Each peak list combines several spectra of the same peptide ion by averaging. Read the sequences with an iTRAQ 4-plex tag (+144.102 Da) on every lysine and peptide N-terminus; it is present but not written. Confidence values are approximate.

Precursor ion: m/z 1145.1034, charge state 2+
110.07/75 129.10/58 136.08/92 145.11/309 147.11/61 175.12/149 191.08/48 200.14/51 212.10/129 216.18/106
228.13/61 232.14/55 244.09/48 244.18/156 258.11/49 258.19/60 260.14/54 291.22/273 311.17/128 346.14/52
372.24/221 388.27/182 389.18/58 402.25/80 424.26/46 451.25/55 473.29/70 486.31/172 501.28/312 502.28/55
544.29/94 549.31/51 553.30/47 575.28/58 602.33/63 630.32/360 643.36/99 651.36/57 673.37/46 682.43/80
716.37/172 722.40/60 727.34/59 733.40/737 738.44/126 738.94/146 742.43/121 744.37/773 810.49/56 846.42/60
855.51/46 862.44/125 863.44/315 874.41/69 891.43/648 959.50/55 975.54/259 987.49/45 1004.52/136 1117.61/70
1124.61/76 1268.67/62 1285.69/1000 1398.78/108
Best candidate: VQEENFIPNVIEPSFGIGR
Probability correct: 0.99
PTMs: only the fixed ones
Chemical formula: C101[13C]3H161N26[15N]O31
Monoisotopic mass: 2288.1923 Da
Bond coverage: 14 of 18
Assignments:
ion	m/z
y12+	1285.69
b5+	744.37
y7+	733.40
b6+	891.43
b4+	630.32
a6+	863.44
b3+	501.28
intact tag	145.11
y9+	975.54
b2+	372.24
y7-NH3+	716.37
b1+	244.18
y1+	175.12
b7+	1004.52
PN internal	212.10
PNV internal	311.17
y8+	862.44
y13+	1398.78
a1+	216.18
y4+	402.25
a3+	473.29
b6-NH3+	874.41
a4+	602.33
y12-NH3+	1268.67
GIG internal	228.13
b5-NH3+	727.34
PSFG internal	389.18
y17++	959.50
y2+	232.14
b3+ 13C	502.28
y5+	549.31
QE internal	258.11
EN internal	244.09
PNVIE internal	553.30
IPNV internal	424.26
b7-NH3+	987.49

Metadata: The sample derives from Plasmodium falciparum. Acquired with HCD fragmentation.